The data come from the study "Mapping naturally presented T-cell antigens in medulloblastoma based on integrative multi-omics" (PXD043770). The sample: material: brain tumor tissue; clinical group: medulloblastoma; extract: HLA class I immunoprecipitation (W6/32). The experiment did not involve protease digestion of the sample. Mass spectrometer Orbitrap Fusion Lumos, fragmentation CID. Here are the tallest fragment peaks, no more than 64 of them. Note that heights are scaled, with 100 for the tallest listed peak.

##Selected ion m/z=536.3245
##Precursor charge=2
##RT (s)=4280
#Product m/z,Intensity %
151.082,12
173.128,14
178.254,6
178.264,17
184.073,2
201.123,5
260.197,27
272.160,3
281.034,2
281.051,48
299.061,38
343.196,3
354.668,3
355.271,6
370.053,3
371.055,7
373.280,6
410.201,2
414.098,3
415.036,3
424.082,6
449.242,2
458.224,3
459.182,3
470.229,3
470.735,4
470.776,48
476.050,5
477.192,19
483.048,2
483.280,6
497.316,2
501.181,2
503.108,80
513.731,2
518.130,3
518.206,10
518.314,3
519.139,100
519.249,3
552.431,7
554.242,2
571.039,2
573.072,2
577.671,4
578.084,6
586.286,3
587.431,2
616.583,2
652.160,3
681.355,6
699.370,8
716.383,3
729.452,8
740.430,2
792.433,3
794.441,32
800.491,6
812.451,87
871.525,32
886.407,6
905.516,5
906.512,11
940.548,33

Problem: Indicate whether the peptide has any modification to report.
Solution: No, none to report.

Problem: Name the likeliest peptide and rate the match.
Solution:
  SLAADQLLKL	99%

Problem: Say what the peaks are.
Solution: a2 173.128 | b2 201.123 | y2 260.197 | b3 272.160 | b4 343.196 | y3-18 355.271 | y3 373.280 | b5 458.224 | b9^2 470.776 | b6 586.286 | b7-18 681.355 | b7 699.370 | y6 729.452 | b8-18 794.441 | y7 800.491 | b8 812.451 | y8 871.525 | b9 940.548